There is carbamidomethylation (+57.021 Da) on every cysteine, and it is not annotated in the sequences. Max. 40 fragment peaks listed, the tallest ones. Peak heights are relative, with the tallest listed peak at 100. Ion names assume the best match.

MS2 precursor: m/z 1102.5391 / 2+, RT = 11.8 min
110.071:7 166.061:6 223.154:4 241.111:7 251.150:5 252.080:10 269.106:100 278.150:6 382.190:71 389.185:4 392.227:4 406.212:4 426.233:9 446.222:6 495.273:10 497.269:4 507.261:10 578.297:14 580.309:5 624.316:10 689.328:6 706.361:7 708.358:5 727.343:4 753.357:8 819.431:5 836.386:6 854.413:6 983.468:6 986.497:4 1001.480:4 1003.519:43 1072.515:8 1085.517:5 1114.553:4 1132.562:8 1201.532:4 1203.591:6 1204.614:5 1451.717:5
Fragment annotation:
ion	m/z
y(2)	278.15
y(3)	406.21
y(4)	507.26
y(5)	578.30
y(6)	706.36
y(7)	819.43
y(9)	1003.52
y(10)	1132.56
y(11)	1203.59
y(13)	1451.72
b(2)	269.11
b(3)	382.19
b(4)	495.27
b(5)	624.32
b(6)	753.36
b(7)	854.41
b(8)	1001.48
b(9)	1072.52
b(10)	1201.53
y(3)-NH3	389.19
y(6)-NH3	689.33
y(9)-NH3	986.50
y(10)-H2O	1114.55
b(7)-H2O	836.39
b(8)-H2O	983.47
a(2)	241.11
int. HI-CO	223.15
int. HI	251.15
int. PSLQ	426.23
int. PSLQA	497.27
imm(H)	110.07
Peptide: MHILEETFAEPSLQATQMK
Est. probability: 99%
PTMs: none; Molecular formula: C96H154N24O31S2; Theoretical neutral mass: 2203.0653 Da; Precursor mass error: -0.8 ppm; Backbone bonds with an ion: 15 of 18; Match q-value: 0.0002

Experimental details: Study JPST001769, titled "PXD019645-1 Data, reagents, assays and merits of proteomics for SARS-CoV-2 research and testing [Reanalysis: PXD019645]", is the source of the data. Digested with trypsin. MS used: Orbitrap Fusion Lumos.